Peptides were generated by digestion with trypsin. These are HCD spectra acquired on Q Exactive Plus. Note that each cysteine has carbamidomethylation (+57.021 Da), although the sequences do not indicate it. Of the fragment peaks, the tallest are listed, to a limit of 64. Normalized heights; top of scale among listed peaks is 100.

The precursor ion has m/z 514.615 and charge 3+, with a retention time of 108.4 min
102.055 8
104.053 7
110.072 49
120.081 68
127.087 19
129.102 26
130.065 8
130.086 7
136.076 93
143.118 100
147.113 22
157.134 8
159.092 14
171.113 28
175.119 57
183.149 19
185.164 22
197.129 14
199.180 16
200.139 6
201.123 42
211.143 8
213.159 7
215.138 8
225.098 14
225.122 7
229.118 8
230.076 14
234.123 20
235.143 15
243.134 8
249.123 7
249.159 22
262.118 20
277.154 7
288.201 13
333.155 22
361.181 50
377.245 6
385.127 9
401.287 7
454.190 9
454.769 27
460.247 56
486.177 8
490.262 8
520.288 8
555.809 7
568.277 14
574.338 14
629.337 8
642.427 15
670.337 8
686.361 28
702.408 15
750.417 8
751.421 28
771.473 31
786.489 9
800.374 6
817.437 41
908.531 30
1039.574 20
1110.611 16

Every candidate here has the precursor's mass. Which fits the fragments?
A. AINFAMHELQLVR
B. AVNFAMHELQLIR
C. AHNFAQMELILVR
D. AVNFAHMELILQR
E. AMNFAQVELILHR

Candidate B: AVNFAMHELQLIR. Compare the matched b and y ions: 1 for A, 14 for B, 1 for C, 10 for D and 1 for E.

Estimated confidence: firm
Assigned peaks: y1 = 175.12; y2 = 288.20; y3 = 401.29; y5 = 642.43; y6 = 771.47; y7 = 908.53; y7++ = 454.77; y8 = 1039.57; y8++ = 520.29; y9 = 1110.61; y9++ = 555.81; y10++ = 629.34; y11++ = 686.36; b2 = 171.11; a2 = 143.12; internal NFA = 333.16; imm E = 102.06; imm M = 104.05; imm H = 110.07; imm F = 120.08